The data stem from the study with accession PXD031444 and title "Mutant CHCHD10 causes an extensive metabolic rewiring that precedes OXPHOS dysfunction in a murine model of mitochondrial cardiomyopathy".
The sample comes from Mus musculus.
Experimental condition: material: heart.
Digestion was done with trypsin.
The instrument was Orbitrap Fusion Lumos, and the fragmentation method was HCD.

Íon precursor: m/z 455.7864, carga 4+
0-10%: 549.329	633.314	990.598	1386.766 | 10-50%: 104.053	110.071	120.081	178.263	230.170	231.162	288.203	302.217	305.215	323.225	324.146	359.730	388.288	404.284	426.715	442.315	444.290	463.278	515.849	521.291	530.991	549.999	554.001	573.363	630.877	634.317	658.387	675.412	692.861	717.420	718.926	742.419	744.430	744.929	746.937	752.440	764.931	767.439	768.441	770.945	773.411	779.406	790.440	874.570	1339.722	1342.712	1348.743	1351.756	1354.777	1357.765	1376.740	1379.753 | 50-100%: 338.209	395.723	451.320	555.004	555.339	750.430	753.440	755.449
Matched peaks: 338.209 is b3++; 395.723 is b4++; 451.320 is y1; 305.215 is cleaved tag; 515.849 is y3++; 790.440 is b4; 120.081 is imm. F; 573.363 is y4++; 773.411 is b4-NH3; 442.315 is y2++; 675.412 is b3; 231.162 is b1++; 658.387 is b3-NH3; 630.877 is y5++
Suggested sequence: (tmtpro)-RVDDFK(tmtpro)K(tmtpro)
Estimated probability: 99%
Also possible: n/a
Modified residues: a TMTpro tag on the N-terminus, a TMTpro tag on K6 and a TMTpro tag on K7
Formula: C64[13C]21H141N15[15N]6O21
Intensity explained: 27%
Protein: Caveolae-associated protein 1 (Cavin1, O54724)
Residues: 230-236
Species: Mus musculus